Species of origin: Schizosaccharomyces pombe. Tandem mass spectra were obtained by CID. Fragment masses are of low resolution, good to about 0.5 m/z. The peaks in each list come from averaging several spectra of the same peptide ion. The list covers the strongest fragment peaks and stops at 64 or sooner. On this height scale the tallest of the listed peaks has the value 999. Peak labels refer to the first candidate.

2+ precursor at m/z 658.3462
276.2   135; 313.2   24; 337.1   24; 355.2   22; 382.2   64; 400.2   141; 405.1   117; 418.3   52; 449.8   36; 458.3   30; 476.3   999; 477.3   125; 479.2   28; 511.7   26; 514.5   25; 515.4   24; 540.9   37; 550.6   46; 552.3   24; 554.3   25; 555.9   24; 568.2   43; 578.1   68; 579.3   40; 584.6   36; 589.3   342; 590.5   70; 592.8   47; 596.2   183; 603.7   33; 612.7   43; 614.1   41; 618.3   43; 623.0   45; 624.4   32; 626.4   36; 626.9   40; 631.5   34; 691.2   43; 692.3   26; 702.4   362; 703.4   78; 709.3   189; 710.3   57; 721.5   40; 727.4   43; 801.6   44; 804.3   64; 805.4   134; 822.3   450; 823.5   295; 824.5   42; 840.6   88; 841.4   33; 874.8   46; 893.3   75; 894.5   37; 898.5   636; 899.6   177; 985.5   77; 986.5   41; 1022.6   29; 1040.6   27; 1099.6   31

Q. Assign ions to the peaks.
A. 276.2 [y2 +TR], 405.1 [y3 +E], 476.3 [y4 +A], 589.3 [y5 +I], 702.4 [y6 +L], 801.6 [y7 +V], 898.5 [y8 +P], 985.5 [y9 +S], 1099.6 [y10 +N], 418.3 [b4], 727.4 [b7 +PVL], 840.6 [b8 +I], 1040.6 [b10 +AE], 458.3 [y4-H2O], 313.2 [b3-H2O], 400.2 [b4-H2O], 596.2 [b6-H2O], 709.3 [b7-H2O], 822.3 [b8-H2O], 1022.6 [b10-H2O], 477.3 [y4 isotope], 703.4 [y6 isotope], 841.4 [b8 isotope], 899.6 [y8 isotope], 986.5 [y9 isotope]

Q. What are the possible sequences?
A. ESNSPVLIAETR
Confidence in the match: firm
Not ruled out: -

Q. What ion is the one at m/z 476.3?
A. At m/z 476.3 the ion is y4, which denotes the last 4 residues (AETR), charge 1+.

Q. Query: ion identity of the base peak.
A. The ion observed at m/z 476.3 is y4. It represents the last 4 residues (AETR), charge 1+.

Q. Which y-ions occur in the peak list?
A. y2, y3, y4, y5, y6, y7, y8, y9 and y10.